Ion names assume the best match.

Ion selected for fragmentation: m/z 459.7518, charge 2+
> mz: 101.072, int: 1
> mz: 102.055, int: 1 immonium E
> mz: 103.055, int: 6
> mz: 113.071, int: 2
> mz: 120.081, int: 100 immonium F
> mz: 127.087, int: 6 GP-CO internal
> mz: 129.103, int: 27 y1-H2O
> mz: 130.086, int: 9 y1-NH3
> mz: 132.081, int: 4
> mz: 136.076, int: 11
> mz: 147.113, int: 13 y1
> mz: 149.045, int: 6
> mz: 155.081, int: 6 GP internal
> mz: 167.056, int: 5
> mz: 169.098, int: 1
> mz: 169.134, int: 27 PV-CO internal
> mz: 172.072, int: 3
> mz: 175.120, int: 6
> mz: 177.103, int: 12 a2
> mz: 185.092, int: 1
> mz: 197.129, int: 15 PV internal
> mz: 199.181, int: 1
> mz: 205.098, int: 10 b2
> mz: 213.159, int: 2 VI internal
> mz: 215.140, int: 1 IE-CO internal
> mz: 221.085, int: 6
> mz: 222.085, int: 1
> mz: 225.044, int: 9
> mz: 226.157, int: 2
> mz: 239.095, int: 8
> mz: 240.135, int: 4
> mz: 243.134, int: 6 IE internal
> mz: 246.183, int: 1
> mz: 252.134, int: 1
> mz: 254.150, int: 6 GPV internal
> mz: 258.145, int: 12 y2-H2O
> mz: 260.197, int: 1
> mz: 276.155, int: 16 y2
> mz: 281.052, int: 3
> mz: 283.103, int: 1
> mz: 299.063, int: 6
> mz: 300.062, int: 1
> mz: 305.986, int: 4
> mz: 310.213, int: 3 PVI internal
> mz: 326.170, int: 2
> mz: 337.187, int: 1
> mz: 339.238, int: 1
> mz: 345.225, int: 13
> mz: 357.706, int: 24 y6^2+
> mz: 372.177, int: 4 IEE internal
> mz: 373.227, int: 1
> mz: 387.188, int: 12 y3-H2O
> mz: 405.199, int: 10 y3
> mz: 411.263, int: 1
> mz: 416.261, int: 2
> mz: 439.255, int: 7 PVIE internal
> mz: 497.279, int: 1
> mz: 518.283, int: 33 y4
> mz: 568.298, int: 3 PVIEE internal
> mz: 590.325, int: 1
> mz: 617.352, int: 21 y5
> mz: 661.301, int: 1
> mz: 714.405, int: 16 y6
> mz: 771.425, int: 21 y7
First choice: FGPVIEEK (0.99)
Mods: none | Share of listed intensity explained: 78% | Bonds covered: 7 of 7 | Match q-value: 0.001 | Species: Clostridioides difficile

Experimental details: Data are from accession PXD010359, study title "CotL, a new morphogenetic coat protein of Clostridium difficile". Sampled organism(s): Clostridioides difficile 630. Experimental condition: strain: 630; material: spores; extract: total spore proteins, urea 8 M. The enzyme used for digestion was trypsin. Fragment spectra were generated by HCD and measured on Q Exactive HF.